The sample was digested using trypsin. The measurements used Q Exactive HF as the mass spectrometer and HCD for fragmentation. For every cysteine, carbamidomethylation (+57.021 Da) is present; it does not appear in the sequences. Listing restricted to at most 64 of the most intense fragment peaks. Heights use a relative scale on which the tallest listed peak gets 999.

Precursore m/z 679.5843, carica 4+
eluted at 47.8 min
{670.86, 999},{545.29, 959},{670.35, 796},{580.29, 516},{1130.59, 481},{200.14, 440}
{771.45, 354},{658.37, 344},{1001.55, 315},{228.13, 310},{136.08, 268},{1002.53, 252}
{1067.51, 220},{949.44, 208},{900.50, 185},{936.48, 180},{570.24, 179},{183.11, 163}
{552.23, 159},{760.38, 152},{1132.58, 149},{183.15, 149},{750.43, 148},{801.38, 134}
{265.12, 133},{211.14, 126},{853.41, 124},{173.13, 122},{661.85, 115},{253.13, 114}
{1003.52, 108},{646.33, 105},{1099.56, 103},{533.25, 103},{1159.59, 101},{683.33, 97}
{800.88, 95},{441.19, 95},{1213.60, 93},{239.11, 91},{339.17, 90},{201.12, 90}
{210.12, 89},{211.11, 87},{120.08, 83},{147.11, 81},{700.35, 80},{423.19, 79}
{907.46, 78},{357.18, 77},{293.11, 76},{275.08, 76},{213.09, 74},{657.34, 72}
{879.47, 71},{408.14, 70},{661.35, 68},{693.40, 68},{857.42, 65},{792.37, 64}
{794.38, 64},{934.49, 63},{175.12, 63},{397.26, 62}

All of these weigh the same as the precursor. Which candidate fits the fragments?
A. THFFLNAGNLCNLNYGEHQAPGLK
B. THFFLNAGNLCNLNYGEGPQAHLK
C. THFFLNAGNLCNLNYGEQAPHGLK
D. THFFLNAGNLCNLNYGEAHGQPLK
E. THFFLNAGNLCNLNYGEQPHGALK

Answer: B

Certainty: 99%
Marked peaks:
| m/z | ion |
|---|---|
| 120.08 | imm F |
| 136.08 | imm Y |
| 147.11 | y1 |
| 239.11 | b2 |
| 397.26 | y3 |
| 533.25 | b4 |
| 646.33 | b5 |
| 693.40 | y6 |
| 750.43 | y7 |
| 760.38 | b6 |
| 792.37 | y14-NH3 2+ |
| 800.88 | y14 2+ |
| 801.38 | y14 2+ M+1 |
| 857.42 | y15 2+ |
| 879.47 | y8 |
| 936.48 | y9 |
| 1099.56 | y10 |
| 1213.60 | y11 |
Further peaks fit a co-eluting peptide: QVETELLPCLR, charge 2, m/z 679.36; its peaks: y1 175.12, b2 228.13, b3 357.18, y4 545.29, y5 658.37, b6 700.35, y6 771.45, y7 900.50, y8 1001.55, y9 1130.59